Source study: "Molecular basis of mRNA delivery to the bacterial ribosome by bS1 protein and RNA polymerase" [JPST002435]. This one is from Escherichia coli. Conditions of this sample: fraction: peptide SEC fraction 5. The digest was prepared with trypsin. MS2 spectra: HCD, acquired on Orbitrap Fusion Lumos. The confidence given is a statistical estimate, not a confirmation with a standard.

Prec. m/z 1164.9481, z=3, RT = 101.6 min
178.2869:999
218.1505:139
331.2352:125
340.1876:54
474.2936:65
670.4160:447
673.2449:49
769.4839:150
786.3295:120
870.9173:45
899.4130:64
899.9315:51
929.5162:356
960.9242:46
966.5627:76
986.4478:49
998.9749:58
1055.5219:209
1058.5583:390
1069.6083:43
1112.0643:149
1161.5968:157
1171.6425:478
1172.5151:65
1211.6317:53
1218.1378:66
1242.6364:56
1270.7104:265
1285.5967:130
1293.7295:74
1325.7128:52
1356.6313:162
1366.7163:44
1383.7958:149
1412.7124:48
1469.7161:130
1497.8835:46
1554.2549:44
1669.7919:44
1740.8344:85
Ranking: {"GDEAGDQLLSDALALEAAGAQLLVLEC(cam)VPVE(me)LAK": "90%"}
Modified residues: carbamidomethylation on C27 and methylation on E31
Formula: C152H254N38O53S
Precursor error: +4.5 ppm
Explained intensity: 60%
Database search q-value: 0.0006
From protein: 3-methyl-2-oxobutanoate hydroxymethyltransferase (panB, P31057)
Protein positions: 156-189
Organism: Escherichia coli
Order not fixed by the main ion series: G1-Q7, D11-A12, E16-A17, G19-L22, P29-V30, A33-K34
Annotation: {"218.1505": "y2", "331.2352": "y3", "340.1876": "internal-PVE(me)", "474.2936": "y4", "670.4160": "y6", "673.2449": "b7", "769.4839": "y7", "786.3295": "b8", "899.4130": "b9", "929.5162": "y8", "986.4478": "b10", "1058.5583": "y9", "1171.6425": "y10", "1172.5151": "b12", "1270.7104": "y11", "1285.5967": "b13", "1356.6313": "b14", "1383.7958": "y12", "1469.7161": "b15", "1669.7919": "b17", "1740.8344": "b18"}